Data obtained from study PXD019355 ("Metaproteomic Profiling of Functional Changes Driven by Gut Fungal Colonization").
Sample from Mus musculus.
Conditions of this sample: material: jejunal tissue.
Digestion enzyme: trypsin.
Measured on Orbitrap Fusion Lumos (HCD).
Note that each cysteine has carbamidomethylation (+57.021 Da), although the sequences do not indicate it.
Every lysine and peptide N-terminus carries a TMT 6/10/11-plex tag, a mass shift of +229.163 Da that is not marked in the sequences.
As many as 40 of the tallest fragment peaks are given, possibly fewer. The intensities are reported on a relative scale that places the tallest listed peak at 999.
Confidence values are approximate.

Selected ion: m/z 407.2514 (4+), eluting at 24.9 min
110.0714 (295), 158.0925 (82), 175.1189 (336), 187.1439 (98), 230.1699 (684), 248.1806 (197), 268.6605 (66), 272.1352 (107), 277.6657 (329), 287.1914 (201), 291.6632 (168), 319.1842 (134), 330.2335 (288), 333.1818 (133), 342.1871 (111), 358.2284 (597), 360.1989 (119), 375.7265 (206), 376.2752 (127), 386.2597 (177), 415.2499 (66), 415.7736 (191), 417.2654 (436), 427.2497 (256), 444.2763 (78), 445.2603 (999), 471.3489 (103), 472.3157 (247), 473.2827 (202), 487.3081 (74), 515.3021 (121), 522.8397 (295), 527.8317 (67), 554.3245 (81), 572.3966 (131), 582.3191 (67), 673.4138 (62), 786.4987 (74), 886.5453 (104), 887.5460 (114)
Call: GASHTLKLANR
Confidence in the match: 99%
Error: -0.8 ppm | Explained intensity: 75% | Bonds covered: 9 of 10 | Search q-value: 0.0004 | Measured neutral mass: 1624.976 Da
Annotated peaks:
- immonium H, 110.0714
- y1-NH3, 158.0925
- y1, 175.1189
- whole tag, 230.1699
- y2-NH3, 272.1352
- b1, 287.1914
- b4^2, 291.6632
- a2, 330.2335
- b5-H2O^2, 333.1818
- b5^2, 342.1871
- b2, 358.2284
- y3, 360.1989
- y5^2, 415.7736
- a3, 417.2654
- b3-H2O, 427.2497
- b3, 445.2603
- int. LK, 471.3489
- y6^2, 472.3157
- y4, 473.2827
- y7^2, 522.8397
- a4, 554.3245
- int. TLK, 572.3966
- b4, 582.3191